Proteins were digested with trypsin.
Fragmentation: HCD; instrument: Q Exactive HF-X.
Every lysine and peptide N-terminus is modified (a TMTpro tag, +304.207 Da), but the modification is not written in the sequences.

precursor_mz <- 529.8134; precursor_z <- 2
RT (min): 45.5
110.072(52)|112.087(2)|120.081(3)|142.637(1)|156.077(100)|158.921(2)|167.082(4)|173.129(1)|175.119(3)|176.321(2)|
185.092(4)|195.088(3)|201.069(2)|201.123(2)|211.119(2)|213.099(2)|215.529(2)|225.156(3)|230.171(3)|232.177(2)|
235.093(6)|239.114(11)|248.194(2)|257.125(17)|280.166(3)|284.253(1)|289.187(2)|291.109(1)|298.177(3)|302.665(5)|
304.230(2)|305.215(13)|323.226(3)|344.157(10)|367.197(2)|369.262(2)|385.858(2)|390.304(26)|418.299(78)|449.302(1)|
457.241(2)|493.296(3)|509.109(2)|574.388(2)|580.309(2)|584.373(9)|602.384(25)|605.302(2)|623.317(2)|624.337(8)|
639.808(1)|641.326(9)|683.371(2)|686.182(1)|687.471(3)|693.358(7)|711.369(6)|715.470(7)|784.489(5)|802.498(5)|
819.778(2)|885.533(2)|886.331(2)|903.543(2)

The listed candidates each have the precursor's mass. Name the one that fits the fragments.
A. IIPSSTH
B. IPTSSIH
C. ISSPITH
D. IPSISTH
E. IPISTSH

IPSISTH, labeled D.

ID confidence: very likely, 95%
Labelled peaks: 156.077: y1, 257.125: y2, 344.157: y3, 457.241: y4, 641.326: y6, 418.299: b1, 602.384: b3, 715.470: b4, 802.498: b5, 903.543: b6, 239.114: y2-H2O, 623.317: y6-H2O, 584.373: b3-H2O, 784.489: b5-H2O, 885.533: b6-H2O, 390.304: a1, 574.388: a3, 687.471: a4, 167.082: int. PS-H2O, 173.129: int. SI-CO, 185.092: int. PS, 201.123: int. SI, 280.166: int. PSI-H2O, 298.177: int. PSI, 110.072: imm H, 305.215: whole tag